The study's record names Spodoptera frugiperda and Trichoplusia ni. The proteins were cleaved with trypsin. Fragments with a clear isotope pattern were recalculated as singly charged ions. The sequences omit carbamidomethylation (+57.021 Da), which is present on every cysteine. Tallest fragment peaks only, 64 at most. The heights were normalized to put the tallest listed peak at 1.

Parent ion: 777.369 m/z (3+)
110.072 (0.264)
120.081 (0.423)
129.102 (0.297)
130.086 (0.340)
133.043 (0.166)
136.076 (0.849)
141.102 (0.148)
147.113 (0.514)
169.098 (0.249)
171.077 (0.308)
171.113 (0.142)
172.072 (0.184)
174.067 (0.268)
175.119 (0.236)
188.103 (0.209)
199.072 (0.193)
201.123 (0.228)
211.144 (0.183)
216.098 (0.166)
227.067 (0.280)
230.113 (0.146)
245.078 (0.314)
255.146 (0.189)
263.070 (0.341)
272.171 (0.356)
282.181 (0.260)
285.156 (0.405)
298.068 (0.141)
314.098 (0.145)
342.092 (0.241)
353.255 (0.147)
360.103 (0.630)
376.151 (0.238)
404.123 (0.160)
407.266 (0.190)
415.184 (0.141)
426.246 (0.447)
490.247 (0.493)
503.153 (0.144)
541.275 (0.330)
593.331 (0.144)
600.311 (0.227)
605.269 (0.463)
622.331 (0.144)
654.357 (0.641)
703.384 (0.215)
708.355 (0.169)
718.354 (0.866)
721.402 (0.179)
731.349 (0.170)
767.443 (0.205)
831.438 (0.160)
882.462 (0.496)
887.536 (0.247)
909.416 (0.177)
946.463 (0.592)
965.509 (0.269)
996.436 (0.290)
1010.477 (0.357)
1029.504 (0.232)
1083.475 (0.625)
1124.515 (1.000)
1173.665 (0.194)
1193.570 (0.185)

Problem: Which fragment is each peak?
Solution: H immonium = 110.072; C(cam) immonium = 133.043; b2+ = 172.072; y1+ = 175.119; y2-NH3+ = 255.146; y2+ = 272.171; b3+ = 285.156; int(IM(+15.99)D) = 376.151; int(CEN) = 404.123; y4-CH4SO+ = 426.246; y4+ = 490.247; y5-CH4SO+ = 541.275; y5+ = 605.269; b6+ = 622.331; y6-CH4SO+ = 654.357; b7-H2O+ = 703.384; y6+ = 718.354; b7+ = 721.402; y7-CH4SO+ = 767.443; y7+ = 831.438; y8-CH4SO+ = 882.462; y8+ = 946.463; b9+ = 1010.477; y9-CH4SO+ = 1029.504; b10+ = 1124.515

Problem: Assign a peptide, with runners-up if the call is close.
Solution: NGLVHTVCENIM(+15.99)DIIDAM(+15.99)PR
Estimated confidence: 99%
Other contenders: none

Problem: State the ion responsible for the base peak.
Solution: The peak at m/z 1124.515 is the ion b10+, which here means the first 10 residues (NGLVHTVCEN), charge 1+.

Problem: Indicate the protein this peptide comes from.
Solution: Protein transport protein Sec24C isoform X1 (LOC118280581, A0A9R0ERW4, Spodoptera frugiperda), residues 778 to 797.

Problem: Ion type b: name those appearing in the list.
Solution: b2, b3, b6, b7, b9 and b10.

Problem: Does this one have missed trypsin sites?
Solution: No missed sites.